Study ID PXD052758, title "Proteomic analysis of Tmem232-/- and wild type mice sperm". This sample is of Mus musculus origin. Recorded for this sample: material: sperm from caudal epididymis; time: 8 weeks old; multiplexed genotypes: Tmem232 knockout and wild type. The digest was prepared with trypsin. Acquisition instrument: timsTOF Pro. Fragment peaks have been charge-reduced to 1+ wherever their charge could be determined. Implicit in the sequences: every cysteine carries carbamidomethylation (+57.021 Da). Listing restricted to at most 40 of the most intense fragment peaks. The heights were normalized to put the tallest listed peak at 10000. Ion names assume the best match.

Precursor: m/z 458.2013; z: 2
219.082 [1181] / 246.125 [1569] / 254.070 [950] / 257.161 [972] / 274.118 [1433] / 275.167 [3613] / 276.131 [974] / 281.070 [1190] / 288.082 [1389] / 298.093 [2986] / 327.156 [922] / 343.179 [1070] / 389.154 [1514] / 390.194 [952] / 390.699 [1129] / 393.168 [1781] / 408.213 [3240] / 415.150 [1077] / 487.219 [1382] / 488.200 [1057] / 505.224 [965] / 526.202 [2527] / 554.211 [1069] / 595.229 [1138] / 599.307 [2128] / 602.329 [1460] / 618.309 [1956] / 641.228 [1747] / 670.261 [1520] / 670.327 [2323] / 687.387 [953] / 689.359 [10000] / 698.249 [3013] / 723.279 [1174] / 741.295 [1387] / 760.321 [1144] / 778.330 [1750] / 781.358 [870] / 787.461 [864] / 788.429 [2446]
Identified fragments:
275.167 → y_3
298.093 → b_2
390.194 → y_4
393.168 → b_3-18
488.200 → y_5-17
505.224 → y_5
526.202 → b_4
618.309 → y_6
641.228 → b_5
698.249 → b_6
760.321 → y_7-18
778.330 → y_7
Best candidate: HCLDN[Deamidated]GAK - 99%
PTMs: deamidation on N5 | Formula: C36H58N12O14S | Error: -3.9 ppm | Share of listed intensity explained: 33% | Bonds covered: 6 of 7 | Protein match: Phosphoglycerate kinase 2 (Pgk2, P09041) | Protein positions: 49-56 | Taxon: Mus musculus | Neutral mass: 914.388 Da | Order not shown by the fragments: A7-K8